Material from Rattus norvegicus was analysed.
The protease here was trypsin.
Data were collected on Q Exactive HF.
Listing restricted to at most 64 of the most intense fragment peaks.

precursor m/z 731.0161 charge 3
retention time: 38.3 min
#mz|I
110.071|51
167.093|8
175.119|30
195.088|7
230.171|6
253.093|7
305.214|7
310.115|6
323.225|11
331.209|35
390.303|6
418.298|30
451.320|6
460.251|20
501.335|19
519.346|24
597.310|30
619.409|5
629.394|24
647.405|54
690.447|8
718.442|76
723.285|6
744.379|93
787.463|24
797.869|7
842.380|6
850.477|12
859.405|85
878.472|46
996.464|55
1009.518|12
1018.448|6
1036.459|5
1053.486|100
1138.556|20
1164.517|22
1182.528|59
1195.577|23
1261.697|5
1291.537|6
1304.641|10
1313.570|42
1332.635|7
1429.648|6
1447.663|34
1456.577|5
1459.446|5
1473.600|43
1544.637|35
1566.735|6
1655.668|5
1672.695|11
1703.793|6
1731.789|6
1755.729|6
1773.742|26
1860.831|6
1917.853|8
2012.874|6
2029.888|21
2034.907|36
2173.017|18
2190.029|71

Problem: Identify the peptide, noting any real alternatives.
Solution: (tmtpro)-LTQAC(cam)MEGHDFHEGVR
Estimated confidence: near certain, 99%

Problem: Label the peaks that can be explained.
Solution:
175.119,y1
331.209,y3
460.251,y4
597.310,y5
744.379,y6
859.405,y7
996.464,y8
1053.486,y9
1182.528,y10
1313.570,y11
1473.600,y12
1544.637,y13
1672.695,y14
1773.742,y15
418.298,b1
519.346,b2
647.405,b3
718.442,b4
878.472,b5
1009.518,b6
1138.556,b7
1195.577,b8
1332.635,b9
1447.663,b10
797.869,b11 2+
1731.789,b12
1860.831,b13
1917.853,b14
842.380,y7-NH3
1036.459,y9-NH3
1164.517,y10-H2O
1456.577,y12-NH3
1655.668,y14-NH3
1755.729,y15-H2O
501.335,b2-H2O
629.394,b3-H2O
1429.648,b10-H2O
390.303,a1
619.409,a3
690.447,a4
850.477,a5
1304.641,a9
1703.793,a12
167.093,int GH-CO
195.088,int GH
253.093,int HD
310.115,int GHD
110.071,H immonium
305.214,intact tag

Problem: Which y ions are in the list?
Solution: y1, y3, y4, y5, y6, y7, y8, y9, y10, y11, y12, y13, y14 and y15.

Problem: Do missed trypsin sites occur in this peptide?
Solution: Missed cleavages: none.

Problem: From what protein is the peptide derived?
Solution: 3-hydroxyisobutyryl-CoA hydrolase, mitochondrial (Hibch, Q5XIE6), residues 331 to 346.